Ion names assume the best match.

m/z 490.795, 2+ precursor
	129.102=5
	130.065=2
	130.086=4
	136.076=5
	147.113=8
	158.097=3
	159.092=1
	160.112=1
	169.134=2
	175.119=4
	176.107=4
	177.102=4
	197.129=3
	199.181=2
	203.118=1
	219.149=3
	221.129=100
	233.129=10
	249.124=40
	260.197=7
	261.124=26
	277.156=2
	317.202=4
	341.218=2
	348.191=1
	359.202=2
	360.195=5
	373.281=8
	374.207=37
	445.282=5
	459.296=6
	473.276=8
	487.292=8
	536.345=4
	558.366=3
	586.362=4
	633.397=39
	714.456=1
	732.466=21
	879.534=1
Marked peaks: 147.113 is y1 +K | 260.197 is y2 +I | 373.281 is y3 +L | 536.345 is y4 +Y | 633.397 is y5 +P | 317.202 is y5++ | 732.466 is y6 +V | 879.534 is y7 +F | 249.124 is b2 +TF | 348.191 is b3 +V | 129.102 is y1-H2O | 130.086 is y1-NH3 | 221.129 is a2 | 169.134 is VP-CO internal | 197.129 is VP internal | 233.129 is PY-CO internal | 261.124 is PY internal | 277.156 is YL internal | 360.195 is VPY internal | 374.207 is PYL internal | 473.276 is VPYL internal | 487.292 is PYLI internal | 136.076 is imm. Y
Interpretation: TFVPYLIK [very high]
Modifications: none | Formula: C50H77N9O11 | Monoisotopic mass: 979.5743 Da | Share of listed intensity explained: 88% | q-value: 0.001 | Protein match: Neuronal cell adhesion molecule (NRCAM, Q92823) | Residues: 813-820 | Organism: Homo sapiens | Order not shown by the fragments: none

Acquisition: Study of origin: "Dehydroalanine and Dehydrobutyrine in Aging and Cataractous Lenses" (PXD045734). Organism(s): Homo sapiens. Sample conditions: material: lens fiber cells; extract: urea-insoluble fraction. The sample was digested using trypsin. Instrument: Q Exactive, HCD.